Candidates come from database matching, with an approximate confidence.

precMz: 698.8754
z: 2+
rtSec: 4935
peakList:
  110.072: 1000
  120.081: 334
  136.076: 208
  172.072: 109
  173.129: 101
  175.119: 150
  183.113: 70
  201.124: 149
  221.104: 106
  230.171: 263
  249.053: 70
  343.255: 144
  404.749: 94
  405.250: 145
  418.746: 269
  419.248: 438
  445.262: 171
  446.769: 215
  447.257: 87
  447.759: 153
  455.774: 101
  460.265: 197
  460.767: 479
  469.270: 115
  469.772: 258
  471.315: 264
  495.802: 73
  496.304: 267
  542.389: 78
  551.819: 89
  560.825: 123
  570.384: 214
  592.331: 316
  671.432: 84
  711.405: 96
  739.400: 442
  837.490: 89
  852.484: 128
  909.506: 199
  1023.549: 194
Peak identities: 120.081 immonium F, 230.171 intact tag, 445.262 b2, 592.331 b3, 711.405 a4, 739.400 b4, 852.484 b5, 909.506 b6, 1023.549 b7
Ranked matches:
1) [+229.1629]-NTFFLGNIGNA (prob. 99%)
Modified residues: a TMT 6/10/11-plex tag on the N-terminus; Matched intensity: 27%; From protein: Cytokine-like nuclear factor N-PAC (Ndf, Q8T079); Location: 472-482; Protein's organism: Drosophila melanogaster; Precursor neutral mass: 1395.736 Da; Peptide ends: one end was not made by the enzyme; Residues whose order the peaks leave open: N1-T2, I8-A11

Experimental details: Sampled organism(s): Drosophila melanogaster. Recorded for this sample: extract: iPOND streptavidin pull-down of EdU-labelled nascent chromatin; multiplexed conditions: EdU pulse and thymidine chase replicates. Cleaved with trypsin. Fragmentation used: HCD.